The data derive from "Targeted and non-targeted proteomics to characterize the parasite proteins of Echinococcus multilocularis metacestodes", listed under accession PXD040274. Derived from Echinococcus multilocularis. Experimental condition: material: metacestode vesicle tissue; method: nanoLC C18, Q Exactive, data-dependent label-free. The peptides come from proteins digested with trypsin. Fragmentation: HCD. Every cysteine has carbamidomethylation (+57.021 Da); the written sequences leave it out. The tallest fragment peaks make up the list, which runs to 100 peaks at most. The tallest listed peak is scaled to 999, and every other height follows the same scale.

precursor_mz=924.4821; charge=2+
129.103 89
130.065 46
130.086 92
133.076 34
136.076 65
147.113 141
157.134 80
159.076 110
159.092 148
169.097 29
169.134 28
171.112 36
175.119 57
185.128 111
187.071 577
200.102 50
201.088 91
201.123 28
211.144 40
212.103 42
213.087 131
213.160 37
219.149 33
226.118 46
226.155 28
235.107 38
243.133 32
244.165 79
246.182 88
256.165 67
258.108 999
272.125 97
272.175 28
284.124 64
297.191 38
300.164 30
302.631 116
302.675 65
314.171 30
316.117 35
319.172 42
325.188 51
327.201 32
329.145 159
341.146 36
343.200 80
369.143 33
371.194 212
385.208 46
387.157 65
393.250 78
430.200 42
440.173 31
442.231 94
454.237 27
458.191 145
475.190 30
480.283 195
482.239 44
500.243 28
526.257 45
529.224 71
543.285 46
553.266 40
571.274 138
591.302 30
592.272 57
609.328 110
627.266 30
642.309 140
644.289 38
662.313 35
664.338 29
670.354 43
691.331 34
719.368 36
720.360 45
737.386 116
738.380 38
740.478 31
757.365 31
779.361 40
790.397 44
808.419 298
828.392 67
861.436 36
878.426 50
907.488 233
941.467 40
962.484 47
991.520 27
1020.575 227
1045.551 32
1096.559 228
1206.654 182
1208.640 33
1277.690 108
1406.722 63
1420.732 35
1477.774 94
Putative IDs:
* DAAIAEAWLVAQESFVK - secure, 99%
Formula: C85H130N20O26; Calculated mass: 1846.9465 Da; Cleavages seen: 15 of 16; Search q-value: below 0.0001; Protein's organism: Echinococcus multilocularis; Neutral mass: 1846.950 Da
Marked peaks: y1-H2O (129.103); y1-NH3 (130.086); y1 (147.113); int AI-CO (157.134); a2 (159.076); immonium W (159.092); int VA (171.112); int AI (185.128); b2 (187.071); int AQ (200.102); int AE (201.088); int LV (213.160); int SF (235.107); y2 (246.182); int AAI (256.165); b3 (258.108); int AEA (272.125); int IAE (314.171); int AAIA (327.201); int AQE (329.145); a4 (343.200); b4 (371.194); int AIAE (385.208); y3 (393.250); b5 (442.231); y4 (480.283); b6-H2O (553.266); b6 (571.274); y5 (609.328); b7 (642.309); y6-H2O (719.368); y6-NH3 (720.360); y6 (737.386); y7 (808.419); b8 (828.392); y8 (907.488); b9 (941.467); y9 (1020.575); y10 (1206.654); y11 (1277.690); y12 (1406.722); y13 (1477.774)